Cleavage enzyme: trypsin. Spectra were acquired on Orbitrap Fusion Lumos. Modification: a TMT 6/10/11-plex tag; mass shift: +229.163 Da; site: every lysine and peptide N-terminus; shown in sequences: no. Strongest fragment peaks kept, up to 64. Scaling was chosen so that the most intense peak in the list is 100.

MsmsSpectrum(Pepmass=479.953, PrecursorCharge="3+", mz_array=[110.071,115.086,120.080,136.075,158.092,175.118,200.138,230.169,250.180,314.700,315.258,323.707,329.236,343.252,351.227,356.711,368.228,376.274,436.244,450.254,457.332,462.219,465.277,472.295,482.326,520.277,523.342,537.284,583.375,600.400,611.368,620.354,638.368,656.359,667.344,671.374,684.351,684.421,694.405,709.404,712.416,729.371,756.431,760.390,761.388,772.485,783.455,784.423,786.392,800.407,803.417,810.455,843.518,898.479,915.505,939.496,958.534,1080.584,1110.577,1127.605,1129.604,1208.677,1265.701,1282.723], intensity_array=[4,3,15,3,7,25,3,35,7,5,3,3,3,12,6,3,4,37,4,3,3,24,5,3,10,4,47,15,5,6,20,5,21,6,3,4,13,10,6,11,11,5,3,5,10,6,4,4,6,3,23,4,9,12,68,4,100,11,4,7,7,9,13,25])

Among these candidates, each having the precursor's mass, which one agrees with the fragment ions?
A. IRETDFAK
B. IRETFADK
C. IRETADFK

Answer: C
For the b and y ions, the match counts are 7 for A, 7 for B and 10 for C.

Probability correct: 0.99
Explained peaks: y1 (376.274) | y2 (523.342) | y3 (638.368) | y4 (709.404) | y5 (810.455) | y6 (939.496) | b1 (343.252) | b2++ (250.180) | b3++ (314.700) | b6 (915.505) | y3-H2O (620.354) | b2-NH3 (482.326) | b3-NH3 (611.368) | b4-NH3 (712.416) | b4-NH3++ (356.711) | b5-NH3 (783.455) | b6-NH3 (898.479) | a1 (315.258) | a3 (600.400) | F immonium (120.080) | intact tag (230.169)